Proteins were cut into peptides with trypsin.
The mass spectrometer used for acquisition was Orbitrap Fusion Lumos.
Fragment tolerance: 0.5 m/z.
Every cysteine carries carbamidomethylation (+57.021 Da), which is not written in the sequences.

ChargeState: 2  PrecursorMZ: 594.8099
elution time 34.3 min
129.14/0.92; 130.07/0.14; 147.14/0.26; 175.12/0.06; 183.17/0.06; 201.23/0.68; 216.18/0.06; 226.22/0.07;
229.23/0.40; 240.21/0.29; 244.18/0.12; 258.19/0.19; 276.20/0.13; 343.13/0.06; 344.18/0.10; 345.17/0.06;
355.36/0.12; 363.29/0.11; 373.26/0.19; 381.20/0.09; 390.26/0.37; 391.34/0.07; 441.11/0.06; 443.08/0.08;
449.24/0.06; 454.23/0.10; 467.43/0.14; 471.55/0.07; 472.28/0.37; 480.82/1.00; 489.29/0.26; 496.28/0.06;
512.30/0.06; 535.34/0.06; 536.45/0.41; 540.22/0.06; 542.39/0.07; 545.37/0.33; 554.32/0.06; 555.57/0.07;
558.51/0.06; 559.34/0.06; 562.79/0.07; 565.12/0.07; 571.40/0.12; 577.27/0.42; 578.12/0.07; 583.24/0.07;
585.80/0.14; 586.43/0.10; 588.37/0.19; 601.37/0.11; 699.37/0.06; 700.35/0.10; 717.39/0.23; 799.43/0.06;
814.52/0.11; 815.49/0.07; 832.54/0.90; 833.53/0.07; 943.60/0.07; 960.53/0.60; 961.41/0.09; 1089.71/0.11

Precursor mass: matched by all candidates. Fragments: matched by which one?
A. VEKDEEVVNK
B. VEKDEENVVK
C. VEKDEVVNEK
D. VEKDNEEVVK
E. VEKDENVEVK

C
Matched b and y ions per candidate: 11 for A, 13 for B, 16 for C, 12 for D and 13 for E.

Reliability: 99%
Labelled peaks: {"y1-H2O": 129.14, "y1": 147.14, "a2": 201.23, "b2": 229.23, "y2-H2O": 258.19, "y2": 276.20, "y3-NH3": 373.26, "y3": 390.26, "y3 13C": 391.34, "b4-H2O": 454.23, "b4": 472.28, "y8^2": 480.82, "y4": 489.29, "y9-H2O^2": 536.45, "y9^2": 545.37, "y5-NH3": 571.40, "b5-H2O": 583.24, "p-H2O^2": 585.80, "y5": 588.37, "b5": 601.37, "y6-H2O": 699.37, "b6": 700.35, "y6": 717.39, "b7": 799.43, "y7-H2O": 814.52, "y7": 832.54, "y7 13C": 833.53, "y8-NH3": 943.60, "y8": 960.53, "y8 13C": 961.41, "y9": 1089.71}